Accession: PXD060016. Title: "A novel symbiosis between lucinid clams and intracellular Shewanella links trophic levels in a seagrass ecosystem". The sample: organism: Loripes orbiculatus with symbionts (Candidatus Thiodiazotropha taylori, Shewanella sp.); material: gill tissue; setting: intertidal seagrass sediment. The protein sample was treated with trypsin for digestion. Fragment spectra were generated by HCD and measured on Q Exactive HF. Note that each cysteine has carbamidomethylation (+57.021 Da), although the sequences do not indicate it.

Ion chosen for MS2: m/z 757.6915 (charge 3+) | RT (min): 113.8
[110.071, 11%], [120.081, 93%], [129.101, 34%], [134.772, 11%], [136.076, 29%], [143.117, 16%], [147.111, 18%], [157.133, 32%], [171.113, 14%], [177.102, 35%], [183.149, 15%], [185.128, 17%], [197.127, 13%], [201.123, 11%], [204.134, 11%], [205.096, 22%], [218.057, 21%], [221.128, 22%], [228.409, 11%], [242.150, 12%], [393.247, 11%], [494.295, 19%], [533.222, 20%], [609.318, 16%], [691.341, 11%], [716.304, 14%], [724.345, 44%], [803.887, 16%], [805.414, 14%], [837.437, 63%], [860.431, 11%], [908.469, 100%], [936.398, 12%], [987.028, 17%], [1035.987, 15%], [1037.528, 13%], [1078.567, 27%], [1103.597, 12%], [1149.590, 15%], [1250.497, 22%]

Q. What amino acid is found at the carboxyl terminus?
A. Residue: lysine (K).

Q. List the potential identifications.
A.
1. GCSNPSIFDSGAGIALDDTFVK (prob. 99%)

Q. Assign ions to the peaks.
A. 120.08 = Imm-F; 129.10 = y1-H2O; 143.12 = int(GI-CO); 147.11 = y1; 157.13 = int(IA-CO); 171.11 = int(GI); 185.13 = int(IA); 197.13 = y3 2+; 201.12 = int(SI); 218.06 = b2; 242.15 = int(AGI); 393.25 = y3; 494.30 = y4; 609.32 = y5; 716.30 = b7; 724.35 = y6; 837.44 = y7; 908.47 = y8; 1078.57 = y10; 1149.59 = y11; 1250.50 = b13

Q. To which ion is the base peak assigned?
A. Identity of m/z 908.469: y8 - the last 8 residues (ALDDTFVK), charge 1+.

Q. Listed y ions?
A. y1, y3, y4, y5, y6, y7, y8, y10 and y11.